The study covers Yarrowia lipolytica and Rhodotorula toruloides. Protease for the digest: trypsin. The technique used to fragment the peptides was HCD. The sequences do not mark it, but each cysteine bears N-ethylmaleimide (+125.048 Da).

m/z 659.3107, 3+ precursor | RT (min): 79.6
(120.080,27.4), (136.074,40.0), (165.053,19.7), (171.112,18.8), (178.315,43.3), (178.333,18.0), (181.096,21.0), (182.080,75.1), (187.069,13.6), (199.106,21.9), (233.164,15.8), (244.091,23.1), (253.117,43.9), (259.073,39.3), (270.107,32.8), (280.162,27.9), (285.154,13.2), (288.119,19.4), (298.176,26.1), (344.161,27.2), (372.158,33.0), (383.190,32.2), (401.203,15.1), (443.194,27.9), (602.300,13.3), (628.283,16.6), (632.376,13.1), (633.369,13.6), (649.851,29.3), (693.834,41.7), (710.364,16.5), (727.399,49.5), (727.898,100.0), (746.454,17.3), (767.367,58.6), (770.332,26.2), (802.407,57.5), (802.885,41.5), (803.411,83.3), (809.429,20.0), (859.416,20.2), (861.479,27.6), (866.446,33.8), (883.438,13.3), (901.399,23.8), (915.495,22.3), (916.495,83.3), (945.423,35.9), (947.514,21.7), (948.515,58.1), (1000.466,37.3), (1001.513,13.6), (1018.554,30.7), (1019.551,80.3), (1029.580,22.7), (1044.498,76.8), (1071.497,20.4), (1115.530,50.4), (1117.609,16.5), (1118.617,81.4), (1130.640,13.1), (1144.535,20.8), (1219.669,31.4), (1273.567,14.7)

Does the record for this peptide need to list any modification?
Yes, record cyclisation to pyroglutamate on the N-terminus and oxidation on M2.

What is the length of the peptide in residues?
A total of 16 residues.

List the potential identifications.
(-18.01)-EM(+15.99)IAFIENFINNEEHK
Probability: 0.90

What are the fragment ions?
y6 (770.332); y9 (1144.535); y10 (1273.567); y11++ (693.834); y12++ (767.367); y13++ (802.885); y14++ (859.416); b2 (259.073); b3 (372.158); b4 (443.194); y10-H2O++ (628.283); a3 (344.161); immonium F (120.080)

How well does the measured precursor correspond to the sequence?
The mass error is -2.2 ppm, as the calculated m/z is 659.3121.

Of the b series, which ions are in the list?
b2, b3 and b4.

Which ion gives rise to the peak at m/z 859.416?
m/z 859.416 is identified as y14++, representing the last 14 residues (IAFIENFINNEEHK), charge 2+.